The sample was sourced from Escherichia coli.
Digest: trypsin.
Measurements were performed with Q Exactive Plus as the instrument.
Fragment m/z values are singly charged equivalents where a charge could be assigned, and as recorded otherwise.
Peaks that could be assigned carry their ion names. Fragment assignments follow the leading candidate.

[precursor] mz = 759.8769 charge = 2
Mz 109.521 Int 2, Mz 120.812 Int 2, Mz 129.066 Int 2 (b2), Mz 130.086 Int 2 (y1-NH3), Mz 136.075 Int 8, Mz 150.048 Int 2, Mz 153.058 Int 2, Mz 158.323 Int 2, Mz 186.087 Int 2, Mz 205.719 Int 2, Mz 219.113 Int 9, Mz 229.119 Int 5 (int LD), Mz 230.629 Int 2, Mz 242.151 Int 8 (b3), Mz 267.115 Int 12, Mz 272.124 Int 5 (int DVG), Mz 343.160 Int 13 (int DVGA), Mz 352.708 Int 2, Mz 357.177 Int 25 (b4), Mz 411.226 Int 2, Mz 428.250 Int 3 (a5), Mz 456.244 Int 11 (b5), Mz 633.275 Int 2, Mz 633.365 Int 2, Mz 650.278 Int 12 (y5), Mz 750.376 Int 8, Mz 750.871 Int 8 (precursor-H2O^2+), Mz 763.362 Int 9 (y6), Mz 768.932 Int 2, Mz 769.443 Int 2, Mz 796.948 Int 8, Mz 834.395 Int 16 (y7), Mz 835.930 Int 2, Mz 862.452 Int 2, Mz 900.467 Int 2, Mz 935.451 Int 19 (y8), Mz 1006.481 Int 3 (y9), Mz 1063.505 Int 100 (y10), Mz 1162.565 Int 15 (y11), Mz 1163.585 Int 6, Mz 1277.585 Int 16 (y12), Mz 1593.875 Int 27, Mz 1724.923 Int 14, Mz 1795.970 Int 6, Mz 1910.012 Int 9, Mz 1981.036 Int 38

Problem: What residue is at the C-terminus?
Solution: Lysine (K).

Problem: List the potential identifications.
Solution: GALDVGATAINEEMK - near certain

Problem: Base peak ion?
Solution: The peak at m/z 1063.505 comes from y10, that is, the last 10 residues (GATAINEEMK), charge 1+.

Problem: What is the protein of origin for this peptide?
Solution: NADP-dependent malic enzyme (maeB, P76558), residues 330 to 344.

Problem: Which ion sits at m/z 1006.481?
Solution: m/z 1006.481, ion y9, the last 9 residues (ATAINEEMK), charge 1+.

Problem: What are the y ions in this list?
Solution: y5, y6, y7, y8, y9, y10, y11 and y12.